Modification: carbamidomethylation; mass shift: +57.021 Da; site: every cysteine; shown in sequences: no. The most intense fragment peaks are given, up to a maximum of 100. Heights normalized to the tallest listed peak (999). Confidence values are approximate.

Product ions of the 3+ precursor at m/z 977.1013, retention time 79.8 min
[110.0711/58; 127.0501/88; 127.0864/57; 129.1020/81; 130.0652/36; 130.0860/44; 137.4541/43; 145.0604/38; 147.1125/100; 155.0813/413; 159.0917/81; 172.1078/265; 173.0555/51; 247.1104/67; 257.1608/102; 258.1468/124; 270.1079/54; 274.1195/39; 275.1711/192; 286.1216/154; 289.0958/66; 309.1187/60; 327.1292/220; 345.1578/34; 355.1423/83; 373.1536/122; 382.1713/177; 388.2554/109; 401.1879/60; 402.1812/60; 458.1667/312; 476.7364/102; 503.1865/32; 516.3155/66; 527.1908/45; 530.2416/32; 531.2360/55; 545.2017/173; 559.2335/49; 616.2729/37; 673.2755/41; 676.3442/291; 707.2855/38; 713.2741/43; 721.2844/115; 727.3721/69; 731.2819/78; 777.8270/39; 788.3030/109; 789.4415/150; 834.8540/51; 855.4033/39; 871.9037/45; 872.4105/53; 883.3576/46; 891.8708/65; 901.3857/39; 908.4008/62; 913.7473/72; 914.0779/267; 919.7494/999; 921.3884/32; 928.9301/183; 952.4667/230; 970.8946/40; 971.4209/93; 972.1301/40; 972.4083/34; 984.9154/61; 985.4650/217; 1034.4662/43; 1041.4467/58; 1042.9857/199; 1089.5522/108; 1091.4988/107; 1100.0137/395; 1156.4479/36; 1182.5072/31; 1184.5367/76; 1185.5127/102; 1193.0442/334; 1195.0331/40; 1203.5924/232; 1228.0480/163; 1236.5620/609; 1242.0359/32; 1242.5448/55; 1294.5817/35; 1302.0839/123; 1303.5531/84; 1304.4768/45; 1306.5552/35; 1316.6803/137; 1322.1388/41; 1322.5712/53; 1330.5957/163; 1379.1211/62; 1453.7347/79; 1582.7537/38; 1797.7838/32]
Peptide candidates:
- GDPGMSWNDINCEHLNNWICQIQK (confident)
Mods: only the fixed ones
Formula: C124H185N37O40S3
Error: +2.7 ppm
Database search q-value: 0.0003
Source protein: Macrophage mannose receptor 1 (Mrc1, D3ZD31)
Protein positions: 765-788
Organism: Rattus norvegicus
Order not shown by the fragments: G1-D2, C12-E13, N17-I19
Marked peaks: 919.75 [y22(3+)], 1236.56 [y19(2+)], 155.08 [PG internal], 1100.01 [y17(2+)], 1193.04 [y18(2+)], 458.17 [b5], 676.34 [y5], 1203.59 [y9], 327.13 [b4], 985.47 [y15(2+)], 1042.99 [y16(2+)], 275.17 [y2], 928.93 [y14(2+)], 545.20 [b6], 1228.05 [y19-NH3(2+)], 1330.60 [y21(2+)], 286.12 [PGM internal], 1316.68 [y10], 258.15 [y2-NH3], 1302.08 [y20(2+)], 373.15 [PGMS internal], 388.26 [y3], 1089.55 [y8], 1091.50 [y17-NH3(2+)], 257.16 [y2-H2O], 147.11 [y1], 971.42 [precursor-NH3(3+)], 159.09 [imm. W], 129.10 [y1-H2O], 1453.73 [y11], 731.28 [b7], 1184.54 [y18-NH3(2+)], 727.37 [y11(2+)], 289.10 [CQ internal], 516.32 [y4], 1379.12 [y22(2+)], 309.12 [b4-H2O], 402.18 [ICQ internal], 110.07 [imm. H], 127.09 [PG-CO internal], 270.11 [b3], 872.41 [y13(2+) M+1], 173.06 [b2], 559.23 [PGMSW internal], 527.19 [b6-H2O], 871.90 [y13(2+)], 130.09 [y1-NH3], 713.27 [b7-H2O], 1034.47 [y16-NH3(2+)], 673.28 [PGMSWN internal], 274.12 [SW internal], 145.06 [a2], 530.24 [CQIQ internal], 503.19 [SWND internal]

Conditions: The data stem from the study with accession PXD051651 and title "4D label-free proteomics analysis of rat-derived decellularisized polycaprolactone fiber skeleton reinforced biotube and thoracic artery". Sample source (organism): Rattus norvegicus. Conditions of this sample: material: decellularized polycaprolactone fiber reinforced biotube. Proteins were proteolysed with trypsin. Instrument: Orbitrap Fusion, HCD.